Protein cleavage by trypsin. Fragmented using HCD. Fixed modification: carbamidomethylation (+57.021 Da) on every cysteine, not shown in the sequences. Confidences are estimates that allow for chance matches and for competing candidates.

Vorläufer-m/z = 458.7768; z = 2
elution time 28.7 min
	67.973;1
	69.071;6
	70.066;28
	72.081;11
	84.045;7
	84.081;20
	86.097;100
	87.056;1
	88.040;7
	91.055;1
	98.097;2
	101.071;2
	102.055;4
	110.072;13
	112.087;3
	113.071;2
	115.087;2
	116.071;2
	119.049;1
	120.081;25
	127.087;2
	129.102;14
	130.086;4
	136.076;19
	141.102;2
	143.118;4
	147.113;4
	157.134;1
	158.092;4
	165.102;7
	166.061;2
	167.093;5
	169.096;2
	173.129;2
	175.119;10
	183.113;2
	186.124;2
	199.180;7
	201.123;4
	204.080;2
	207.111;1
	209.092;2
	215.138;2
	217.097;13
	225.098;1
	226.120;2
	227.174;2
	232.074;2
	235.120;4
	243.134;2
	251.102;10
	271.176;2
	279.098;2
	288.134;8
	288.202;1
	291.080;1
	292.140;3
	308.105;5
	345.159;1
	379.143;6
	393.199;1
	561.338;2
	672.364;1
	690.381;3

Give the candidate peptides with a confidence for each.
{"ILEVSSLR": "95%"}

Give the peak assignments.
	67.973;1 ?
	69.071;6 ?
	70.066;28 ?
	72.081;11 imm(V)
	84.045;7 imm(E-H2O)
	84.081;20 ?
	86.097;100 imm(L/I)
	87.056;1 ?
	88.040;7 ?
	91.055;1 ?
	98.097;2 ?
	101.071;2 ?
	102.055;4 imm(E)
	110.072;13 ?
	112.087;3 imm(R-NH3)
	113.071;2 ?
	115.087;2 ?
	116.071;2 ?
	119.049;1 ?
	120.081;25 ?
	127.087;2 ?
	129.102;14 ?
	130.086;4 ?
	136.076;19 ?
	141.102;2 ?
	143.118;4 ?
	147.113;4 ?
	157.134;1 ?
	158.092;4 y1-NH3
	165.102;7 ?
	166.061;2 ?
	167.093;5 ?
	169.096;2 ?
	173.129;2 ?
	175.119;10 y1
	183.113;2 ?
	186.124;2 ?
	199.180;7 a2
	201.123;4 ?
	204.080;2 ?
	207.111;1 ?
	209.092;2 ?
	215.138;2 ?
	217.097;13 ?
	225.098;1 ?
	226.120;2 ?
	227.174;2 b2
	232.074;2 ?
	235.120;4 ?
	243.134;2 ?
	251.102;10 ?
	271.176;2 y2-NH3
	279.098;2 ?
	288.134;8 ?
	288.202;1 y2
	291.080;1 ?
	292.140;3 ?
	308.105;5 ?
	345.159;1 ?
	379.143;6 ?
	393.199;1 ?
	561.338;2 y5
	672.364;1 y6-H2O
	690.381;3 y6